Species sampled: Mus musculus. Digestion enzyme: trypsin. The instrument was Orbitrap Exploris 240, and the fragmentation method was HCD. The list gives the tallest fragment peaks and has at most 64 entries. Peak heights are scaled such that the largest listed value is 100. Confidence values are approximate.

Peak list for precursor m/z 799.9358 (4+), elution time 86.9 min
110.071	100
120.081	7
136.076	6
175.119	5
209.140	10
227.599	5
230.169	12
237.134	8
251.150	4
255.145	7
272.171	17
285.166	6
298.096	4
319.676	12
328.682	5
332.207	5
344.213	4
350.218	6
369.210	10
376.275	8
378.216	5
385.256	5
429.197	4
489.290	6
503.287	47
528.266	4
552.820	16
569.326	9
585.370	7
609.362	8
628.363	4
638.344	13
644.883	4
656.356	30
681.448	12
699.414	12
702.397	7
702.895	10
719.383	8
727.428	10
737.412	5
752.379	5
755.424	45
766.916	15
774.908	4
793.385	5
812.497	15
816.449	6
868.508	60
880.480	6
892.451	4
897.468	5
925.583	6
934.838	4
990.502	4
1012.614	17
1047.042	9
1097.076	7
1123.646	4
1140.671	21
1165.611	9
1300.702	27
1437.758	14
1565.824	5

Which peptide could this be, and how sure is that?
[+229.1629]-GGPQSVIHVLADEVQHC[+57.0215]QSILNSLLPR
Confidence: 99%

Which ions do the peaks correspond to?
110.071 [imm. H] | 175.119 [y1] | 209.140 [int HV-CO] | 230.169 [cleaved tag] | 237.134 [int HV] | 251.150 [int IH] | 255.145 [y2-NH3] | 272.171 [y2] | 298.096 [int HC[+57.0215]] | 344.213 [b2] | 350.218 [int VIH] | 385.256 [y3] | 429.197 [int LADE] | 503.287 [b8^2+] | 552.820 [b9^2+] | 569.326 [b4] | 585.370 [y5] | 609.362 [b10^2+] | 628.363 [a5] | 638.344 [b5-H2O] | 644.883 [b11^2+] | 656.356 [b5] | 699.414 [y6] | 702.397 [b12^2+] | 702.895 [b12^2+ M+1] | 719.383 [y12^2+] | 727.428 [a6] | 737.412 [b6-H2O] | 755.424 [b6] | 766.916 [b13^2+] | 774.908 [y13-NH3^2+] | 812.497 [y7] | 816.449 [b14^2+] | 868.508 [b7] | 880.480 [b15^2+] | 897.468 [y15^2+] | 925.583 [y8] | 990.502 [y17^2+] | 1012.614 [y9] | 1047.042 [y18^2+] | 1123.646 [y10-NH3] | 1140.671 [y10] | 1300.702 [y11] | 1437.758 [y12] | 1565.824 [y13]

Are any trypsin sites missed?
There are none.